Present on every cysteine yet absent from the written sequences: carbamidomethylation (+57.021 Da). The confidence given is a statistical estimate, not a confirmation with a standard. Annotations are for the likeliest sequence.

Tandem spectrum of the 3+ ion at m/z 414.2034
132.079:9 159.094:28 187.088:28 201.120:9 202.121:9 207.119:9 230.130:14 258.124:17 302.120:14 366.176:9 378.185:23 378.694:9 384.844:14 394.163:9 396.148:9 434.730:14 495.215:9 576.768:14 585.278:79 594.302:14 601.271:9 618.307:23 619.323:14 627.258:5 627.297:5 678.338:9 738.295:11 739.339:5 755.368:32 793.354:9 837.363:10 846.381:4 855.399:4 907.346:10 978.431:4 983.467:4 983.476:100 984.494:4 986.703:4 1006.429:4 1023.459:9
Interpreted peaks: 618.307 (y_5), 755.368 (y_6 +H), 378.185 (y_6++), 434.730 (y_7++ +L), 983.476 (y_8 +D), 585.278 (y_9++ +W), 258.124 (b_2 +AW), 601.271 (y_5-NH3), 576.768 (y_9-NH3++), 230.130 (a_2), 366.176 (internal DLH), 396.148 (internal HEE), 495.215 (internal DLHE), 159.094 (imm. W)
Likeliest peptide: AWDLHEENVK
Assignment confidence: high, 99%
Theoretical neutral mass: 1239.5884 Da
Precursor error: -0.0 ppm
Share of listed intensity explained: 61%
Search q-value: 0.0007
Source protein: Glutelin type-D 1-like (LOC101510077, A0A1S2YJV5)
Location: 148-157
Precursor neutral mass: 1239.588 Da
Order not fixed by the main ion series: E6-K10

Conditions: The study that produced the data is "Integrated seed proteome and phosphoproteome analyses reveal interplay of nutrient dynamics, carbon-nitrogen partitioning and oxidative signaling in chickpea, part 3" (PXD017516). The sample derives from Cicer arietinum. Phosphoproteome study of chickpea seeds across three sequential developmental phases (nutrient synthesis, accumulation and utilization), spanning the photoheterotrophic developing seed to mature and germinating seeds. TiO2-enriched phosphopeptides from each phase were analysed in triplicate. Phenol extraction with methanolic ammonium acetate precipitation, TFE-based in-solution trypsin digestion, TiO2 phosphopeptide enrichment; LC-MS/MS on TripleTOF 6600. Sample details: material: seed; extract: TiO2 phosphopeptide enrichment. enzyme=trypsin. Acquired on TripleTOF 6600.